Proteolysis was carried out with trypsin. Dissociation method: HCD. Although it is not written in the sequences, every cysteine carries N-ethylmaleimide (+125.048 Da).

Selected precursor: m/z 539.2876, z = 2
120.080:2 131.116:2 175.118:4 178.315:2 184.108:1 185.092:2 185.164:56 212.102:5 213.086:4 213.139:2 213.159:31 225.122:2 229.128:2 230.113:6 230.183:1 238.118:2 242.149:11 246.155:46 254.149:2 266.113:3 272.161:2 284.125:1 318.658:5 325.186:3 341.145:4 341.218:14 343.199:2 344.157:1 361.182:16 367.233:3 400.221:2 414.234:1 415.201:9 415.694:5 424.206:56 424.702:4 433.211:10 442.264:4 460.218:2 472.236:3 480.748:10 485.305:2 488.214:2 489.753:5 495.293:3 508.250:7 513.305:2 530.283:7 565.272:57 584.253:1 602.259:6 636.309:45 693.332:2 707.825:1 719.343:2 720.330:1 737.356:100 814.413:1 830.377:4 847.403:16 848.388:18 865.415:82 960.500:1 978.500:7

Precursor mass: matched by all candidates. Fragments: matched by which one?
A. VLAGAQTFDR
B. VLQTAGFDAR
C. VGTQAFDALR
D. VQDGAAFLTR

B = VLQTAGFDAR. Per candidate, the matched b and y ions number 8 for A, 16 for B, 4 for C and 3 for D.

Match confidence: 99%
Assignments: imm F at 120.080, y1 at 175.118, a2 at 185.164, int(QT-18) at 212.102, b2 at 213.159, y2-17 at 229.128, int(QT) at 230.113, int(LQ) at 242.149, y2 at 246.155, y6^2 at 318.658, int(LQT-18) at 325.186, b3 at 341.218, int(LQT) at 343.199, y3-17 at 344.157, y3 at 361.182, int(LQTA) at 414.234, y8-18^2 at 424.206, y8-17^2 at 424.702, y8^2 at 433.211, b4 at 442.264, y9-18^2 at 480.748, a5 at 485.305, y9^2 at 489.753, b5-18 at 495.293, y4 at 508.250, b5 at 513.305, p-18^2 at 530.283, y5 at 565.272, y6 at 636.309, y7-18 at 719.343, y7-17 at 720.330, y7 at 737.356, b8-18 at 814.413, y8-18 at 847.403, y8-17 at 848.388, y8 at 865.415, y9 at 978.500